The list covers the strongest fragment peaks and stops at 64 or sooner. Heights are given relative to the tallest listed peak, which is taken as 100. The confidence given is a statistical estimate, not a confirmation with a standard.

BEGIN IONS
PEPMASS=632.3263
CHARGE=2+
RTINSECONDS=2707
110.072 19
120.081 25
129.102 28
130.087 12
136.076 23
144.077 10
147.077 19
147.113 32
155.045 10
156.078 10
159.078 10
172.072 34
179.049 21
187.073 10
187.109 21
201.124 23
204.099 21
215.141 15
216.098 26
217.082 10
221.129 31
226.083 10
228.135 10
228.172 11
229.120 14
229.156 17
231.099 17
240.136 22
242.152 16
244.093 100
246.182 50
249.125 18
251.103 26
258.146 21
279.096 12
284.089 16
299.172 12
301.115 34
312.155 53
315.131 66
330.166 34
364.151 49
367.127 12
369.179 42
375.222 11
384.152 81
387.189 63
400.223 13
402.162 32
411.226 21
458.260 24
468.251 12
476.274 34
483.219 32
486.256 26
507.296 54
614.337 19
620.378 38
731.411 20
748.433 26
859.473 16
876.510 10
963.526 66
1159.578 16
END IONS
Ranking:
#1 NGESQQIGGFVK, probability 0.90
PTMs: none | Mass error: +9.9 ppm | Share of listed intensity explained: 33% | Source protein: Carboxypeptidase (ctsa, Q6PHJ3) | Location: 422-433 | Taxon: Danio rerio | Precursor neutral mass: 1262.638 Da | Order not shown by the fragments: N1-G2, S4-Q5, G8-F10
Peak identities: 120.081: Imm-F; 129.102: y1-H2O; 130.087: y1-NH3; 144.077: a2; 147.113: y1; 155.045: b2-NH3; 172.072: b2; 228.135: IGG internal; 228.172: y2-H2O; 229.156: y2-NH3; 246.182: y2; 284.089: b3-NH3; 299.172: QIG internal; 301.115: b3; 402.162: GESQ internal; 507.296: y5; 620.378: y6; 731.411: y7-NH3; 748.433: y7; 859.473: y8-NH3; 963.526: y9

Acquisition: Taxonomy: Danio rerio. Tissue lysis in NP-40 buffer, reduction/alkylation, protein aggregation capture on magnetic beads, trypsin/LysC digestion, C18 desalting; nanoLC 50 cm C18, 195 min gradient, Orbitrap Exploris 480 DDA Top15 HCD. Sample conditions: material: gut; genotype: wild type. Digest: trypsin. Mass spectrometer Orbitrap Exploris 480, fragmentation HCD.